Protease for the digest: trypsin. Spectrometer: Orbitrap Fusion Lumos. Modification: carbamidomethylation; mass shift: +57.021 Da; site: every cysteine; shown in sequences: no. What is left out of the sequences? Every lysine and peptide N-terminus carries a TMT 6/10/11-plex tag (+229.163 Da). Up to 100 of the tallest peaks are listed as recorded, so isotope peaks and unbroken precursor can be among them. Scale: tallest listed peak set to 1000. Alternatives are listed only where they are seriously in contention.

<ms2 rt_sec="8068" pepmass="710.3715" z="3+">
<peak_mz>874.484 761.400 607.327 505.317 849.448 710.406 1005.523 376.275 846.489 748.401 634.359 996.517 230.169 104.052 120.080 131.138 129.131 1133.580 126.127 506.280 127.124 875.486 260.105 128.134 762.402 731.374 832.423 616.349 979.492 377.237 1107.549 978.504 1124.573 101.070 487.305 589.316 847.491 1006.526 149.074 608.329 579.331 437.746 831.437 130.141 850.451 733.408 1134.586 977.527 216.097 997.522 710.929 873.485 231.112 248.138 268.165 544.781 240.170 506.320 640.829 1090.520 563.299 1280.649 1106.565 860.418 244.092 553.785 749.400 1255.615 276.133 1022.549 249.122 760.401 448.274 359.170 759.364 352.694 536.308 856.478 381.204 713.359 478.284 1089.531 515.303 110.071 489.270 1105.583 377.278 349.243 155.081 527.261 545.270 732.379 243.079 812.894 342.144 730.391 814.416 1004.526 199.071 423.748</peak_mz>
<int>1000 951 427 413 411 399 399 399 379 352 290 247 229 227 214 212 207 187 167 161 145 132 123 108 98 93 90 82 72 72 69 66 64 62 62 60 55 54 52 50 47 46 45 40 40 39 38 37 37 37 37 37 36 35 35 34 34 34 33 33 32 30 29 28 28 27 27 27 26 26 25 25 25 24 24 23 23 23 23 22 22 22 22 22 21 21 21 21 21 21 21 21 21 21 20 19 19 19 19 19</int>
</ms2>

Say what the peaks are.
y1 = 376.275; y2 = 505.317; y3 = 634.359; y4 = 748.401; y5 = 849.448; y6 = 996.517; y7 = 1124.573; y8 = 1255.615; y10++ = 713.359; b1 = 377.237; b2 = 506.280; b3 = 607.327; b5 = 761.400; b6 = 874.484; b7 = 1005.523; b8 = 1133.580; b9 = 1280.649; y2-H2O = 487.305; y3-H2O = 616.349; y4-H2O = 730.391; y4-NH3 = 731.374; y5-H2O = 831.437; y5-NH3 = 832.423; y6-H2O = 978.504; y6-NH3 = 979.492; y7-H2O = 1106.565; y7-NH3 = 1107.549; y7-H2O++ = 553.785; b3-H2O = 589.316; b6-H2O = 856.478; a1 = 349.243; a2 = 478.284; a3 = 579.331; a5 = 733.408; a6 = 846.489; a7 = 977.527; a8 = 1105.583; int. PG = 155.081; int. TN = 216.097; int. FT-H2O = 231.112; int. NE = 244.092; int. QF-CO = 248.138; int. FT = 249.122; int. MQ = 260.105; int. PGI = 268.165; int. QF = 276.133; int. PGIMQ = 527.261; Imm-Q = 101.070; Imm-M = 104.052; Imm-F = 120.080; tag ion = 230.169; reporter = 126.127; reporter = 127.124; reporter = 128.134; reporter = 129.131; reporter = 130.141; reporter = 131.138; y1 isotope = 377.278; y2 isotope = 506.320; b3 isotope = 608.329; y4-NH3 isotope = 732.379; y4 isotope = 749.400; b5 isotope = 762.402; a6 isotope = 847.491; y5 isotope = 850.451; b6 isotope = 875.486; y6 isotope = 997.522; b7 isotope = 1006.526; b8 isotope = 1134.586

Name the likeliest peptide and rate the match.
#1 FETPGIMQFTNEEK	near certain

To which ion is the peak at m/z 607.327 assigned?
It is b3 at m/z 607.327: the first 3 residues (FET), charge 1+.

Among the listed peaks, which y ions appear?
y1, y2, y3, y4, y5, y6, y7, y8 and y10.